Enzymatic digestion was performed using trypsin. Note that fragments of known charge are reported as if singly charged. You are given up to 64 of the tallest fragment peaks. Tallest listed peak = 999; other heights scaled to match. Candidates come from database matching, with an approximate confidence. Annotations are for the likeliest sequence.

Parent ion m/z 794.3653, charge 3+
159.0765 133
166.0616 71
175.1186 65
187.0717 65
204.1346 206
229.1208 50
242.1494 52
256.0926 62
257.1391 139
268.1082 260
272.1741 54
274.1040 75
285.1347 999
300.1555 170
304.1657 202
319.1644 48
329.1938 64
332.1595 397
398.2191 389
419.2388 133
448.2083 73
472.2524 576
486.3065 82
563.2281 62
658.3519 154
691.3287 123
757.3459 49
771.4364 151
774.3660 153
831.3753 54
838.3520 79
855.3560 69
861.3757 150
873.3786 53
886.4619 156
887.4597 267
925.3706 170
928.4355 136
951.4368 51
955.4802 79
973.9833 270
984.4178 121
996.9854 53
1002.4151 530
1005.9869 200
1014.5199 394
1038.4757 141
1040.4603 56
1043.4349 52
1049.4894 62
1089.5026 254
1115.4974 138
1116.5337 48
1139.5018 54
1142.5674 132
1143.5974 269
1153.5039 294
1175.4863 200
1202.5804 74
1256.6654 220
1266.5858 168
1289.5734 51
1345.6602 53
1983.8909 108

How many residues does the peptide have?
The peptide is 21 residues long.

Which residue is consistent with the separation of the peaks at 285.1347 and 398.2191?
The match is leucine or isoleucine (L/I): gap 113.0844, residue mass 113.0841.

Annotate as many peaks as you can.
- 204.1346: y2
- 256.0926: int(TDG-H2O)
- 257.1391: a2
- 274.1040: int(TDG)
- 285.1347: b2
- 319.1644: y3
- 398.2191: b3
- 448.2083: y4
- 563.2281: y5
- 691.3287: y6
- 774.3660: y7-CH4SO
- 838.3520: y7
- 855.3560: b8-H2O
- 873.3786: b8
- 951.4368: y8
- 984.4178: b9-H2O
- 1002.4151: b9
- 1038.4757: y9
- 1040.4603: y19-NH3(2+)
- 1089.5026: b19(2+)
- 1115.4974: b10
- 1153.5039: y10
- 1266.5858: y11
- 1983.8909: y18

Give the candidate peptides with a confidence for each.
FHLTDGDSEIIDSLM(+15.99)KDEDGK (prob. 0.99)

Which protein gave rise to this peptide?
RNA-binding protein spenito (LOC118265962, A0A2H1VB60, Spodoptera frugiperda), residues 606 to 626; it is shared, with other genes numbering 1.

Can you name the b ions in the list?
b2, b3, b8, b9, b10 and b19.

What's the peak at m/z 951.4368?
The peak at m/z 951.4368 is the ion y8, which here means the last 8 residues (LMKDEDGK), charge 1+.